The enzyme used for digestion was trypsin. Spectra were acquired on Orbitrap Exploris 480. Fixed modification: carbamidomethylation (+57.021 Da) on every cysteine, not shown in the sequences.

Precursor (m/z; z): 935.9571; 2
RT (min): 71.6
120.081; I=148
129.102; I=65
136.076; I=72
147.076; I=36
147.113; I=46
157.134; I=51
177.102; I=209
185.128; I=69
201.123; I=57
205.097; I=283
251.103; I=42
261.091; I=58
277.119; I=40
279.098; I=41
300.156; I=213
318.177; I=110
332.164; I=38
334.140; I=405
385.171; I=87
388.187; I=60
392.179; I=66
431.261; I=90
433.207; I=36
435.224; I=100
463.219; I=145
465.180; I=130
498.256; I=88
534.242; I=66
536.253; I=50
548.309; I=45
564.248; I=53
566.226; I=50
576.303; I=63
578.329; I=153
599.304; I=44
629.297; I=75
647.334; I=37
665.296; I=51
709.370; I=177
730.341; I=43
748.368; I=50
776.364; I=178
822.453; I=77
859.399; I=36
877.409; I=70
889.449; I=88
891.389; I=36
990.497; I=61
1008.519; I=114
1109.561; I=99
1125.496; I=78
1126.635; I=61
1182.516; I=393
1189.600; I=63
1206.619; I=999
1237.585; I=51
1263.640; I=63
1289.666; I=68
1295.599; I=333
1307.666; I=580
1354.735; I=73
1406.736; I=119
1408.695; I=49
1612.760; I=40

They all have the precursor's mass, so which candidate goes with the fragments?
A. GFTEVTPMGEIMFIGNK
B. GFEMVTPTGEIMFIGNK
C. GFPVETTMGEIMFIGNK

Pick B, GFEMVTPTGEIMFIGNK.

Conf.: confident
Fragment matches: 120.08: imm F; 129.10: y1-H2O; 147.11: y1; 177.10: a2; 201.12: int(VT); 205.10: b2; 261.09: int(EM); 277.12: int(FE); 300.16: int(TPT); 318.18: y3; 332.16: int(MVT); 334.14: b3; 385.17: int(PTGE); 431.26: y4; 465.18: b4; 498.26: int(PTGEI); 536.25: a5; 564.25: b5; 578.33: y5; 629.30: int(PTGEIM); 665.30: b6; 709.37: y6; 822.45: y7; 1008.52: y9; 1109.56: y10; 1189.60: y11-NH3; 1206.62: y11; 1289.67: y12-H2O; 1307.67: y12; 1406.74: y13